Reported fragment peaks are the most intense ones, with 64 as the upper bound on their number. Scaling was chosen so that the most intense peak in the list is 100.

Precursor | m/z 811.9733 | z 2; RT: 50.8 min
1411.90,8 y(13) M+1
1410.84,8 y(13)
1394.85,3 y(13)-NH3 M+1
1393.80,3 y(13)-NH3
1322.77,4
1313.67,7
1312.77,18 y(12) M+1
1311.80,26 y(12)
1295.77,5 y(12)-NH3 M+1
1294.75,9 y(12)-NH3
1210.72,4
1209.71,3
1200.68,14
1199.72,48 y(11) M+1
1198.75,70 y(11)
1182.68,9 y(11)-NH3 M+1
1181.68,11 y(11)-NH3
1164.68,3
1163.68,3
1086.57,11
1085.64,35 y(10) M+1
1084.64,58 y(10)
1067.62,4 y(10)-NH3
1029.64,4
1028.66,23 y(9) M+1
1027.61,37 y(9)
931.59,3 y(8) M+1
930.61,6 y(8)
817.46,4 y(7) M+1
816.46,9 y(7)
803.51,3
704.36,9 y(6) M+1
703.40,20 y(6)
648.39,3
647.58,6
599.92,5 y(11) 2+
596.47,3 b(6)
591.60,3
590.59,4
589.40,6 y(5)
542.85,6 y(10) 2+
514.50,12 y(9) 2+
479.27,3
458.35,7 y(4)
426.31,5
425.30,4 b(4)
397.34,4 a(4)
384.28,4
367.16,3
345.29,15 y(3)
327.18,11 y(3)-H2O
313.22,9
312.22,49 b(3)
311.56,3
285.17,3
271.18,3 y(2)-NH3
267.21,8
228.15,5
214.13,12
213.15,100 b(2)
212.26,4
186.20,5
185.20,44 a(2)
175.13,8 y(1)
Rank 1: VLVINGPNLNMLGIR
Chance of being right: 99%
Modified residues: none
Molecular formula: C72H127N21O19S
Matched intensity: 84%
Bond coverage: 12 of 14
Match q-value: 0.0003
Source protein: 3-dehydroquinate dehydratase (aroQ, B8I3C9)
Protein positions: 4-18
Measured neutral mass: 1621.932 Da

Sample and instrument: Sample conditions: organism: Ruminiclostridium cellulolyticum + Desulfovibrio vulgaris + Methanospirillum hungatei + Methanosaeta concilii; strain: H10 + Hildenborough + JF-1 + GP6; material: cells (quad-culture cell pellet); medium: modified VM medium with 10 g/L cellulose. Protein digestion was performed with trypsin. Mass spectrometer: LTQ Orbitrap Elite. Fragmentation method: HCD. The fragment scans are low resolution (about ±0.5 m/z).